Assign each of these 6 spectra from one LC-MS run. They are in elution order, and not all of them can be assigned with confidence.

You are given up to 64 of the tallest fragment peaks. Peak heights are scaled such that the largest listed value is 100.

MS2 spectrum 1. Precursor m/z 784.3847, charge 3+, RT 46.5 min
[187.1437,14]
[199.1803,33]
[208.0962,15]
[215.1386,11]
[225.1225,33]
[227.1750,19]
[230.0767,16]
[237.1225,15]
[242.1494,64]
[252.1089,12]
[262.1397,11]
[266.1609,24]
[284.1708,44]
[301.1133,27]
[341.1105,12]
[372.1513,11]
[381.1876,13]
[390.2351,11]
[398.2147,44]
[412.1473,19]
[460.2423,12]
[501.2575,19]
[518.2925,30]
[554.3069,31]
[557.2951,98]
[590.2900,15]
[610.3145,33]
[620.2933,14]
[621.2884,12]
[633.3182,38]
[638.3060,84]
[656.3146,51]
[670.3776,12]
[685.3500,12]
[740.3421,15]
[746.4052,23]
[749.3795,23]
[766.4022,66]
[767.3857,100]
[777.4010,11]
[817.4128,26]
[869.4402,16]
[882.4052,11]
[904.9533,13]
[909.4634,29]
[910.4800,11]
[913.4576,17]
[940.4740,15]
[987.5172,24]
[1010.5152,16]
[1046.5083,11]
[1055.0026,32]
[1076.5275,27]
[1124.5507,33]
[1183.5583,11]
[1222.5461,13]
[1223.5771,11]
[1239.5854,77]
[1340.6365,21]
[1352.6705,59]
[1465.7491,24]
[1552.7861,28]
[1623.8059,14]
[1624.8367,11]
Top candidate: IQNDAANASLIDNTYIDQKDK picked at isotope +1 (confidence 70%) or IQN(+0.98)DAANASLIDNTYIDQKDK (confidence 30%)
Assignments under the best match: 262.1397 is y2 | 390.2351 is y3 | 518.2925 is y4 | 633.3182 is y5 | 746.4052 is y6 | 909.4634 is y7 | 1010.5152 is y8 | 1124.5507 is y9 | 1239.5854 is y10 | 620.2933 is y10^2 | 1352.6705 is y11 | 1465.7491 is y12 | 1552.7861 is y13 | 1623.8059 is y14 | 869.4402 is y15^2 | 904.9533 is y16^2 | 940.4740 is y17^2 | 1055.0026 is y19^2 | 242.1494 is b2 | 1340.6365 is b13 | 501.2575 is y4-NH3 | 1222.5461 is y10-NH3 | 1046.5083 is y19-NH3^2 | 225.1225 is b2-NH3 | 301.1133 is internal NDA | 372.1513 is internal NDAA

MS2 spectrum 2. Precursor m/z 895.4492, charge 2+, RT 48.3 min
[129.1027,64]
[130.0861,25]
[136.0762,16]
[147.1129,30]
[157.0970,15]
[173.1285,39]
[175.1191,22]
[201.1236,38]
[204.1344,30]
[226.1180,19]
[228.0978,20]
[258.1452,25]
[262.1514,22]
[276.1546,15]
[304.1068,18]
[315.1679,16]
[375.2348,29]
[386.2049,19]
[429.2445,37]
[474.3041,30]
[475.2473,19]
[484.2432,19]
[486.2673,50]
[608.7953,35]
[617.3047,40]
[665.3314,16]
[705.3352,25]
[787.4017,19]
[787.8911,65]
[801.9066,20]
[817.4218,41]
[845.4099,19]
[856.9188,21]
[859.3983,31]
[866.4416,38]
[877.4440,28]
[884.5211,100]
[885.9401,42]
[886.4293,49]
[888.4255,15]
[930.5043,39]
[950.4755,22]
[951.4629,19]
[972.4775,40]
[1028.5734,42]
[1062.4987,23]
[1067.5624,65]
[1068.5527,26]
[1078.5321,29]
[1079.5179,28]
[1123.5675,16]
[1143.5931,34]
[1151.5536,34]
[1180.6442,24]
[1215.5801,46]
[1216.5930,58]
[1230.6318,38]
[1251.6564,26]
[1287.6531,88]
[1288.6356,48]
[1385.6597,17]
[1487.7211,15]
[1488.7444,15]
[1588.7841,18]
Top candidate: STGYEALHITVMGPQGK picked at isotope +1 (confidence 99%)
Theoretical neutral mass: 1787.8876 Da
Assignments: 147.1129 is y1 | 204.1344 is y2 | 429.2445 is y4 | 486.2673 is y5 | 617.3047 is y6 | 817.4218 is y8 | 930.5043 is y9 | 1067.5624 is y10 | 1180.6442 is y11 | 859.3983 is b8 | 972.4775 is b9 | 129.1027 is y1-H2O | 130.0861 is y1-NH3 | 315.1679 is y3-NH3 | 228.0978 is b3-H2O | 885.9401 is parent-H2O^2 | 886.4293 is parent-NH3^2 | 136.0762 is Y immonium

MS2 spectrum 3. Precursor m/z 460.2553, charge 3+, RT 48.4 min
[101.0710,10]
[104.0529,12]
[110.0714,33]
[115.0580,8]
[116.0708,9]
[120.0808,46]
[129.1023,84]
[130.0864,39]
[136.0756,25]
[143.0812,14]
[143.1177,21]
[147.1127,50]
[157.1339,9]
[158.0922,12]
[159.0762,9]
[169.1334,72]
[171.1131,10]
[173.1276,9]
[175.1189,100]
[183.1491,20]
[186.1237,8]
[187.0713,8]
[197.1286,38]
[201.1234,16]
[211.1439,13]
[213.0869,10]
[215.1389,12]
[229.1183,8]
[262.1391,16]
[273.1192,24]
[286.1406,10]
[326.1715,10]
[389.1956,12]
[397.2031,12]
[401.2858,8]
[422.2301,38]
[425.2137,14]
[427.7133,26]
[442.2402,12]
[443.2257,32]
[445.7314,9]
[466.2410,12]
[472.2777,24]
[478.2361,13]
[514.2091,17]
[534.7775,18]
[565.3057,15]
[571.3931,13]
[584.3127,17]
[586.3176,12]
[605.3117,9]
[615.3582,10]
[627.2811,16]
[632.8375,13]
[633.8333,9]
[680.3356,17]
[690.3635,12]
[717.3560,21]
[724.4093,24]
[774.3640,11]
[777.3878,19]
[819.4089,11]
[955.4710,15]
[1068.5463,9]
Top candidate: LPVLTHMNPLDK picked at isotope +1 (confidence 99%)
Theoretical neutral mass: 1376.7486 Da
Assignments: 147.1127 is y1 | 262.1391 is y2 | 472.2777 is y4 | 586.3176 is y5 | 717.3560 is y6 | 427.7133 is y7^2 | 955.4710 is y8 | 478.2361 is y8^2 | 1068.5463 is y9 | 534.7775 is y9^2 | 584.3127 is y10^2 | 632.8375 is y11^2 | 422.2301 is y11^3 | 211.1439 is b2 | 129.1023 is y1-H2O | 130.0864 is y1-NH3 | 183.1491 is a2 | 326.1715 is internal PLD | 104.0529 is M immonium | 110.0714 is H immonium

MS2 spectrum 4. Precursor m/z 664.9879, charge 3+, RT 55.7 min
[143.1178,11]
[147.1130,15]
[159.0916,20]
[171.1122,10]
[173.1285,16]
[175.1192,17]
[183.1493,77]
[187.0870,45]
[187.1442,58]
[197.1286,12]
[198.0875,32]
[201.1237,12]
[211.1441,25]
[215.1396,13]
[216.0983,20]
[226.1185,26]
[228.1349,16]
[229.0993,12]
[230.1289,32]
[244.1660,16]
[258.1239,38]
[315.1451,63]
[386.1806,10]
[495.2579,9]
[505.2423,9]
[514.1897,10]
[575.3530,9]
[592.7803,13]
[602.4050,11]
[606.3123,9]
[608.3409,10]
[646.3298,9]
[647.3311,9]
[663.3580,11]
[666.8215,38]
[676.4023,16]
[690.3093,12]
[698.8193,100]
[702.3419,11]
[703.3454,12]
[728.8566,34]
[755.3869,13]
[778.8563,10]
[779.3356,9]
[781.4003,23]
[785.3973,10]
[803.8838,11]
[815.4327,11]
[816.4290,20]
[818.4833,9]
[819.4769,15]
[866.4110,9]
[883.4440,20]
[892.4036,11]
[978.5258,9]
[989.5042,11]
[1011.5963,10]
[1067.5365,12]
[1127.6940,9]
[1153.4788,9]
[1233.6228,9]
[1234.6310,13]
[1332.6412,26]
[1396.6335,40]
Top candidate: AWGAPIPDWDQHINM(+15.99)PK picked at isotope +1 (confidence 99%)
Theoretical neutral mass: 1990.9360 Da
Assignments: 147.1130 is y1 | 244.1660 is y2 | 505.2423 is y4 | 755.3869 is y6 | 883.4440 is y7 | 592.7803 is y9^2 | 1396.6335 is y11 | 698.8193 is y11^2 | 803.8838 is y13^2 | 258.1239 is b2 | 315.1451 is b3 | 386.1806 is b4 | 866.4110 is y7-NH3 | 1332.6412 is y11-CH4SO | 666.8215 is y11-CH4SO^2 | 690.3093 is y11-NH3^2 | 230.1289 is a2 | 226.1185 is internal GAP | 514.1897 is internal PDWD | 159.0916 is W immonium

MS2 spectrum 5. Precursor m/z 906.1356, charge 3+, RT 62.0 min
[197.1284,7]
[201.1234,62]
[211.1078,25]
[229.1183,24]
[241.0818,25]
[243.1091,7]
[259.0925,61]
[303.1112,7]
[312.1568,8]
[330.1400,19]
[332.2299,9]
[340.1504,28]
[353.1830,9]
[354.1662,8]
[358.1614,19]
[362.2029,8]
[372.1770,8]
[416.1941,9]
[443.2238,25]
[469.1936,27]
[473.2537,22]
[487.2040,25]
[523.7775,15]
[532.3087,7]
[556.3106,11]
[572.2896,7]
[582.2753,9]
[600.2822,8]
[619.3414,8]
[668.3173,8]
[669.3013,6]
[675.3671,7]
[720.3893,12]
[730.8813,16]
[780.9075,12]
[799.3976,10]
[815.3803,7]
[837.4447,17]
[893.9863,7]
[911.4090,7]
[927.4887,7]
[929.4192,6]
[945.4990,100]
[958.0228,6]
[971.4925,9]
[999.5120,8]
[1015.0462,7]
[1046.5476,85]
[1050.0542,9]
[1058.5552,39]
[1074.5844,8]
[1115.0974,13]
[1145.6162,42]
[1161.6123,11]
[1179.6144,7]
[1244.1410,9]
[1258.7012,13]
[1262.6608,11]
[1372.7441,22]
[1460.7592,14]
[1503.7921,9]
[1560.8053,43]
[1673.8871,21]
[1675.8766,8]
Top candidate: EVEEISNQIIGMNLVTPQTSAEGKK picked at isotope +1 (confidence 99%)
Theoretical neutral mass: 2714.3797 Da
Assignments: 332.2299 is y3 | 532.3087 is y5 | 619.3414 is y6 | 720.3893 is y7 | 945.4990 is y9 | 473.2537 is y9^2 | 1046.5476 is y10 | 523.7775 is y10^2 | 1145.6162 is y11 | 1258.7012 is y12 | 1372.7441 is y13 | 1503.7921 is y14 | 1560.8053 is y15 | 780.9075 is y15^2 | 1673.8871 is y16 | 837.4447 is y16^2 | 893.9863 is y17^2 | 958.0228 is y18^2 | 1015.0462 is y19^2 | 1058.5552 is y20^2 | 1115.0974 is y21^2 | 1179.6144 is y22^2 | 1244.1410 is y23^2 | 229.1183 is b2 | 358.1614 is b3 | 487.2040 is b4 | 600.2822 is b5 | 929.4192 is b8 | 927.4887 is y9-H2O | 211.1078 is b2-H2O | 340.1504 is b3-H2O | 469.1936 is b4-H2O | 582.2753 is b5-H2O | 911.4090 is b8-H2O | 201.1234 is a2 | 572.2896 is a5 | 241.0818 is internal EE-H2O | 243.1091 is internal NQ | 259.0925 is internal EE | 303.1112 is internal GMN | 330.1400 is internal SNQ | 354.1662 is internal EEI-H2O | 372.1770 is internal EEI | 416.1941 is internal IGMN | 443.2238 is internal ISNQ

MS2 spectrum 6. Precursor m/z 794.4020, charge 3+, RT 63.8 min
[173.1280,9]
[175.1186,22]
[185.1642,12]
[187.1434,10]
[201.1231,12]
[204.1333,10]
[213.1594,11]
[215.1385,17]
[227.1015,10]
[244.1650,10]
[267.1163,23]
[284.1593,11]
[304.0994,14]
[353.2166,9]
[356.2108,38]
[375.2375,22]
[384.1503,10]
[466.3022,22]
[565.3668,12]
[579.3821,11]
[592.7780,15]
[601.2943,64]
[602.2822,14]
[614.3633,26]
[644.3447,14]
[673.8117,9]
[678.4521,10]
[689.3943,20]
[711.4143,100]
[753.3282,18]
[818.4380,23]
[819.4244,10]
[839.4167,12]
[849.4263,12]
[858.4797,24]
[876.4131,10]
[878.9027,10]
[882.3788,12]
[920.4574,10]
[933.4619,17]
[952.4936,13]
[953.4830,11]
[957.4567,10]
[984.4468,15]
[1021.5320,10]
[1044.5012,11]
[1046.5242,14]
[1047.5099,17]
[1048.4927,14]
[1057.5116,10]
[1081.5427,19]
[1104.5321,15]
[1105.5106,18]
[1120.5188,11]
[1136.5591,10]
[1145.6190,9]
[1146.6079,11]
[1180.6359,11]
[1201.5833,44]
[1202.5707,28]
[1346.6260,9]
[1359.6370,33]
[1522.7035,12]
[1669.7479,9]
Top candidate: FFRPGYAIEYDYFPPTQLR picked at isotope +1 (confidence 99%)
Theoretical neutral mass: 2379.1688 Da
Assignments: 175.1186 is y1 | 614.3633 is y5 | 711.4143 is y6 | 356.2108 is y6^2 | 858.4797 is y7 | 1021.5320 is y8 | 1136.5591 is y9 | 839.4167 is b7 | 952.4936 is b8 | 1081.5427 is b9 | 1359.6370 is b11 | 1522.7035 is b12 | 1669.7479 is b13 | 753.3282 is b12-NH3^2

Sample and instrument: Biological source: Maribacter sp. MAR_2009_72. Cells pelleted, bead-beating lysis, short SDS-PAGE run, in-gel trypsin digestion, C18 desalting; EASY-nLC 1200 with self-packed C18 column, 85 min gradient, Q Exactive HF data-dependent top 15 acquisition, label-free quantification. Experimental condition: strain: MAR_2009_72 (DSM 29384); material: cells; medium: HaHa_100V with 0.3 g/L casamino acids; treatment: galactose; dose: 2 g/L; time: harvest at OD600 0.25. The peptides come from proteins digested with trypsin. MS instrument: Q Exactive HF | fragmentation: HCD.